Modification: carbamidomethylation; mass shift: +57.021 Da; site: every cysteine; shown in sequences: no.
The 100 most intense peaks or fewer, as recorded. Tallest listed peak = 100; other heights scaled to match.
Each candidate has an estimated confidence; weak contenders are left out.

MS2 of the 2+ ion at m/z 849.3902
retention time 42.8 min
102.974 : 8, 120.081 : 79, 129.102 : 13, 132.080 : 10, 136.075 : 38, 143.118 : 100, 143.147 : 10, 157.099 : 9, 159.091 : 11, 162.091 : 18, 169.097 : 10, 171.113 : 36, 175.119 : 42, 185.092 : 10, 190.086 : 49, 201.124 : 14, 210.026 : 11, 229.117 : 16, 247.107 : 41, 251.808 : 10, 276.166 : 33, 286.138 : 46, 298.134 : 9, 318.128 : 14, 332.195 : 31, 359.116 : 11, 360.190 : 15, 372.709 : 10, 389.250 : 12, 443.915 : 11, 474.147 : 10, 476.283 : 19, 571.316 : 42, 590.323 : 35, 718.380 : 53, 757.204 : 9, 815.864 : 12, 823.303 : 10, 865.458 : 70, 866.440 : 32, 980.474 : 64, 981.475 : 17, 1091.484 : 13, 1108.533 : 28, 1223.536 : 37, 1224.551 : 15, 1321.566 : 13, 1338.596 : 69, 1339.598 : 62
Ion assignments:
175.119 → y1 +R
276.166 → y2 +T
389.250 → y3 +L
476.283 → y4 +S
590.323 → y5 +N
718.380 → y6 +Q
865.458 → y7 +F
980.474 → y8 +D
1108.533 → y9 +Q
1338.596 → y11 +DD
190.086 → b1 +[Acetyl]-F
247.107 → b2 +G
360.190 → b3 +I
1321.566 → y11-NH3
162.091 → a1
332.195 → a3
143.118 → int(GI-CO)
171.113 → int(GI)
201.124 → int(SL)
229.117 → int(ID)
286.138 → int(GID)
359.116 → int(DDQ)
474.147 → int(DDQD)
120.081 → immonium F
981.475 → y8 iso1
1339.598 → y11 iso1
Assignment: [Acetyl]-FGIDDQDFQNSLTR (confidence 0.99)
Mods: acetylation on the N-terminus
Chemical formula: C73H108N20O27
Precursor error: -2.0 ppm
Source protein: Phosphatidylinositol 5-phosphate 4-kinase type-2 alpha (PIP4K2A, P48426)
Location: 105-118
Organism: Homo sapiens
Neutral mass: 1696.766 Da
Order taken from the database: none

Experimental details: Source species: Homo sapiens. Sample conditions: run type: fraction series; material: post-mortem brain tissue; clinical group: dementia; fraction: ERLIC fraction 16. The digestion used trypsin. How were the ions fragmented? By HCD.